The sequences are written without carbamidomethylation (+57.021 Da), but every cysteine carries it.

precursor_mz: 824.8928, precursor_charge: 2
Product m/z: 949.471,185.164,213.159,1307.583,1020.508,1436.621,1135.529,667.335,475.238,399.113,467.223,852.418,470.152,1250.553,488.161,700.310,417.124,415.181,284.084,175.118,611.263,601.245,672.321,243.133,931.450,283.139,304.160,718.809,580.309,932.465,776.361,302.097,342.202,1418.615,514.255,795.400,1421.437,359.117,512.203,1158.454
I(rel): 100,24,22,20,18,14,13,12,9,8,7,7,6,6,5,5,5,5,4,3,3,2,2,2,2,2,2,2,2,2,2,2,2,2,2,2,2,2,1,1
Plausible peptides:
1. VLEGDDAPGQSLYER (99%)
PTMs: none; Error: -1.8 ppm; Cleavages seen: 13 of 14; From protein: Inactive peptidyl-prolyl cis-trans isomerase FKBP6 (FKBP6, O75344); Position in protein: 10-24; Protein's organism: Homo sapiens; Precursor neutral mass: 1647.771 Da
Marked peaks:
- 949.471: y8
- 185.164: a2
- 213.159: b2
- 1307.583: y12
- 1020.508: y9
- 1436.621: y13
- 1135.529: y10
- 667.335: y5
- 475.238: y8 2+
- 467.223: y3
- 852.418: y7
- 1250.553: y11
- 700.310: b7
- 417.124: EGDD internal
- 415.181: LEGD internal
- 284.084: EGD-H2O internal
- 175.118: y1
- 611.263: b6-H2O
- 672.321: a7
- 243.133: LE internal
- 931.450: y8-H2O
- 283.139: PGQ internal
- 304.160: y2
- 718.809: y13 2+
- 580.309: y4
- 302.097: EGD internal
- 342.202: b3
- 1418.615: y13-H2O
- 514.255: b5
- 795.400: y6
- 359.117: GDDA internal

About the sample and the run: Sample source (organism): Homo sapiens. The technique used to fragment the peptides was HCD.